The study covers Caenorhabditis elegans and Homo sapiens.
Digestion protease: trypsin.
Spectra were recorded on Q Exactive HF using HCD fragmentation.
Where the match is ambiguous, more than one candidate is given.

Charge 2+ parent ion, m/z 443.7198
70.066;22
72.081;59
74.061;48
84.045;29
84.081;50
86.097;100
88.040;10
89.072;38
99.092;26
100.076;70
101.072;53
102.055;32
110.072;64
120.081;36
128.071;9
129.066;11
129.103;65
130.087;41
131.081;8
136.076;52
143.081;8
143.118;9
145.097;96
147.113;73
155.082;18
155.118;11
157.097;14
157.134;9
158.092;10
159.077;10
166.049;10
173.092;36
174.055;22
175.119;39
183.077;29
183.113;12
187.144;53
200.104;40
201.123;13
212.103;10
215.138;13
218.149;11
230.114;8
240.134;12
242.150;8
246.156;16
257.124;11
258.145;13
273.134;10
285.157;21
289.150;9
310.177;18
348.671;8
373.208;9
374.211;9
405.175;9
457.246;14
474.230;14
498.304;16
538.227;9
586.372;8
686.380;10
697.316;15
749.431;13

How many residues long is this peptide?
A total of 7 residues.

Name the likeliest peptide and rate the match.
TAQEFYK (95%)

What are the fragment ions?
a1 = 74.061, imm(E-H2O) = 84.045, imm(K-NH3) = 84.081, imm(Q) = 101.072, imm(E) = 102.055, imm(F) = 120.081, y1-H2O = 129.103, y1-NH3 = 130.087, imm(Y) = 136.076, a2 = 145.097, y1 = 147.113, b2-H2O = 155.082, b2 = 173.092, y2 = 310.177, y5-H2O++ = 348.671, internal-QEF = 405.175, y3 = 457.246, y5-NH3 = 697.316

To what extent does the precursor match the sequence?
Theoretical m/z 443.7189; mass error +2.0 ppm.

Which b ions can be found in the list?
b2.

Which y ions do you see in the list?
y1, y2 and y3.

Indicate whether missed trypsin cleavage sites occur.
Zero missed sites.